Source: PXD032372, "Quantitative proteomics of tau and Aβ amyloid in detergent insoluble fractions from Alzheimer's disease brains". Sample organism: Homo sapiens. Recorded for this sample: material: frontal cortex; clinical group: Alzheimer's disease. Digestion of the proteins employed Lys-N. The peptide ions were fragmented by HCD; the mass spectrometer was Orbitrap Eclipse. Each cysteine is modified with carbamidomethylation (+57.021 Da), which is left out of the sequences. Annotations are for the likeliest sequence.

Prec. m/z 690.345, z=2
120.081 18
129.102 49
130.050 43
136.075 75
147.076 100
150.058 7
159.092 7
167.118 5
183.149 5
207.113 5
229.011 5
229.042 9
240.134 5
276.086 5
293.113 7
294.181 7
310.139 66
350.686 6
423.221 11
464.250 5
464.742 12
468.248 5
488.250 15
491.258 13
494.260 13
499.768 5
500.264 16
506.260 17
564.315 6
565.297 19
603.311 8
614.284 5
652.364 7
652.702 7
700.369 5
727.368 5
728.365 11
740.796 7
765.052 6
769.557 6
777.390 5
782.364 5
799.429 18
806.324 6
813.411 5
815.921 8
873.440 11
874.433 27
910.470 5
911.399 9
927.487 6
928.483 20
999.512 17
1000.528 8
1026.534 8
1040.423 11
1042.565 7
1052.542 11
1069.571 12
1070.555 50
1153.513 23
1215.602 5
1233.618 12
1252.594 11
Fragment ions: Imm-F 120.081; y_1-NH3+ 130.050; Imm-Y 136.075; y_1+ 147.076; b_2-H2O+ 240.134; y_2-NH3+ 293.113; internal-PPV 294.181; y_2+ 310.139; b_6++ 350.686; internal-PPVQ[Deamidated] 423.221; b_8++ 464.742; internal-PVQ[Deamidated]AA 468.248; b_4-H2O+ 488.250; b_9-H2O++ 491.258; internal-PPVQ[Deamidated]A 494.260; b_9++ 500.264; b_4+ 506.260; internal-PPVQ[Deamidated]AA 565.297; b_5+ 603.311; b_6+ 700.369; y_7+ 777.390; b_7+ 799.429; y_8+ 874.433; b_8-H2O+ 910.470; b_8+ 928.483; b_9+ 999.512; b_10-H2O+ 1052.542; b_10+ 1070.555; b_11-H2O+ 1215.602; b_11+ 1233.618
Matches: {"KEFTPPVQ[Deamidated]AAYQ": "98%"}
Elemental formula: C64H94N14O20
Intensity explained: 68%
Bond coverage: 8 of 11
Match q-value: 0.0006
Species: Homo sapiens
Precursor neutral mass: 1378.675 Da
Order not fixed by the main ion series: K1-T4